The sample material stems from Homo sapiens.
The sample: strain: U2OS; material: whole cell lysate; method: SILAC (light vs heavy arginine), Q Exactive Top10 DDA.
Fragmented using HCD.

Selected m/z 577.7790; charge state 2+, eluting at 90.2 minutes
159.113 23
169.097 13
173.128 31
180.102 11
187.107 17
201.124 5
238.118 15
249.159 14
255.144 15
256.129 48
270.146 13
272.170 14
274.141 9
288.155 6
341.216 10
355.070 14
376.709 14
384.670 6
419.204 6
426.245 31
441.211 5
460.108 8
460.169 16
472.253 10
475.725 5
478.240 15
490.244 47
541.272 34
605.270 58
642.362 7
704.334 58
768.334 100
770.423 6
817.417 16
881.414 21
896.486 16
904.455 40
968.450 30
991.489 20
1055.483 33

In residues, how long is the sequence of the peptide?
It contains 10 residues.

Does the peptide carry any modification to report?
The answer is yes: oxidation on M8.

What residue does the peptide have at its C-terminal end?
Arginine, written R.

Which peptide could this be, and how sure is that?
1. VSSLYDAM[+15.9949]PR | 99%

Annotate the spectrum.
768.334 y6, 704.334 y6-CH4SO, 605.270 y5, 256.129 b3-H2O, 490.244 y4, 904.455 y8-CH4SO, 541.272 y5-CH4SO, 1055.483 y9, 426.245 y4-CH4SO, 173.128 internal SL-CO, 968.450 y8, 159.113 a2, 881.414 y7, 991.489 y9-CH4SO, 187.107 b2, 817.417 y7-CH4SO, 255.144 y2-NH3, 272.170 y2, 169.097 b2-H2O, 270.146 internal SSL-H2O, 274.141 b3, 384.670 y6++, 288.155 internal SSL, 419.204 y3, 475.725 y8-H2O++, 201.124 internal SL, 441.211 y7++